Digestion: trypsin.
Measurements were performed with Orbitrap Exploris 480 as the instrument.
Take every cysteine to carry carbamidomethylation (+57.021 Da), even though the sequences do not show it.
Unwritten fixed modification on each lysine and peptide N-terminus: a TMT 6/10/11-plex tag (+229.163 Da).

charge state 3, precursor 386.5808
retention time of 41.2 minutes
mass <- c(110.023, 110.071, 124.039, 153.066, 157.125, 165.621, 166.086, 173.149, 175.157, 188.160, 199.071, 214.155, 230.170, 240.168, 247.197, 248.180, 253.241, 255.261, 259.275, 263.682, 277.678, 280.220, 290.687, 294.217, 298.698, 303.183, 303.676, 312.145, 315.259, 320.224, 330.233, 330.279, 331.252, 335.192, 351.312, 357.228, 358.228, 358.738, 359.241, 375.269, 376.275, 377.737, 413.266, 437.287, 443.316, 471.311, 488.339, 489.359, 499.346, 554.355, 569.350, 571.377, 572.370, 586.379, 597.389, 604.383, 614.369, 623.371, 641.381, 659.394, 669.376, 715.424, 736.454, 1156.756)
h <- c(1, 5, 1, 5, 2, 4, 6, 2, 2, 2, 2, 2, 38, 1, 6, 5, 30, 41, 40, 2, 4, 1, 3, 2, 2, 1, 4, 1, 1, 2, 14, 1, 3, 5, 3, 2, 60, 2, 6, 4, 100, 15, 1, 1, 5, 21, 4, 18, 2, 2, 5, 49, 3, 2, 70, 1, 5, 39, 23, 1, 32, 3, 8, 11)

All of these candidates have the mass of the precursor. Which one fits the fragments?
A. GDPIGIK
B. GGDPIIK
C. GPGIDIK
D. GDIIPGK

Candidate C, GPGIDIK. Per candidate, the matched b and y ions number 4 for A, 3 for B, 6 for C and 1 for D.

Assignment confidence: fairly high, 95%
Annotated peaks: 230.170 (tag ion); 359.241 (y4++); 376.275 (y1+); 413.266 (a3+); 489.359 (y2+); 554.355 (b4+); 586.379 (y3-H2O+); 604.383 (y3+); 641.381 (a5+); 669.376 (b5+)